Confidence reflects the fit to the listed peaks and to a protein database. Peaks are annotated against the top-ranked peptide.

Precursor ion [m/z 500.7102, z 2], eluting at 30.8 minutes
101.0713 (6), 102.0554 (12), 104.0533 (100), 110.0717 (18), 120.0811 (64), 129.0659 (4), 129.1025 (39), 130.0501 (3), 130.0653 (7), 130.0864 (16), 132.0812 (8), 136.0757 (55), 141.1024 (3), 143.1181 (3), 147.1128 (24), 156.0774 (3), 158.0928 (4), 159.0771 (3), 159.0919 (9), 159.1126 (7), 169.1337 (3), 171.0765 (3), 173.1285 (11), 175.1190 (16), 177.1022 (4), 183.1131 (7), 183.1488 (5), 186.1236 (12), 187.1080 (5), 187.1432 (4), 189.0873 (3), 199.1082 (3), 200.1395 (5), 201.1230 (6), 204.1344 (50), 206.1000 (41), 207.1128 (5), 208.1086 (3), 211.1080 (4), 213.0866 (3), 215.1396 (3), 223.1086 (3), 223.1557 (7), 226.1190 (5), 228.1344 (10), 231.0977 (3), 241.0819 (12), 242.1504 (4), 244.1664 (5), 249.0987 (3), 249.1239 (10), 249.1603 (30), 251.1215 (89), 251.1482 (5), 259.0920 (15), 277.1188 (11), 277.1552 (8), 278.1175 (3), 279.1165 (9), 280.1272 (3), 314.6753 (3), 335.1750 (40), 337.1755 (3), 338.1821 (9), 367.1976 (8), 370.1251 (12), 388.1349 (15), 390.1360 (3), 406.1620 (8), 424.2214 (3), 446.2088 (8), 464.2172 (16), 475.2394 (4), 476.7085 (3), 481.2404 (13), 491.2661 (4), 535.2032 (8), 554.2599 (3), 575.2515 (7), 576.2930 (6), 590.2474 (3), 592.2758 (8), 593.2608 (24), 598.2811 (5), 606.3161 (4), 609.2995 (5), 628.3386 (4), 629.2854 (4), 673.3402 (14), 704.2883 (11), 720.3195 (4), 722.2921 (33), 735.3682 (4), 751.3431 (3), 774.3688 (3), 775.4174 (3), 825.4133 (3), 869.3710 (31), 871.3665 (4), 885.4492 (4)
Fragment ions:
102.0554	E immonium
104.0533	M immonium
120.0811	F immonium
129.1025	y(1)-H2O
130.0864	y(1)-NH3
147.1128	y(1)
186.1236	y(2)-H2O
187.1080	y(2)-NH3
204.1344	y(2)
231.0977	internal EE-CO
241.0819	internal EE-H2O
249.1239	internal FE-CO
251.1215	a(2)
259.0920	internal EE
277.1188	internal FE
279.1165	b(2)
335.1750	y(3)
370.1251	internal EEE-H2O
388.1349	internal EEE
390.1360	internal EEM
406.1620	internal FEE
446.2088	y(4)-H2O
464.2172	y(4)
535.2032	internal FEEE
575.2515	y(5)-H2O
593.2608	y(5)
704.2883	y(6)-H2O
869.3710	y(7)
Best hit: MFEEEMGK
Reliability: confident
Other candidates: n/a
Modified residues: none | Monoisotopic mass: 999.4042 Da | Mass error: +1.7 ppm | Explained intensity: 56% | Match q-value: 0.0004 | Protein: Protein krasavietz (kra, Q9VNE2) | Measured neutral mass: 999.406 Da

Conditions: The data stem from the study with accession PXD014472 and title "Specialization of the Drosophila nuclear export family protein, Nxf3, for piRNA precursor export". Biological source: Drosophila melanogaster. Recorded for this sample: strain: w1118; material: ovary; genotype: wild type (control); time: 3-5 days old; treatment: Nxf3 immunoprecipitation; extract: anti-Nxf3 immunoprecipitate, on-bead trypsin digest. Digested with trypsin. The instrument was Q Exactive HF, and the fragmentation method was HCD.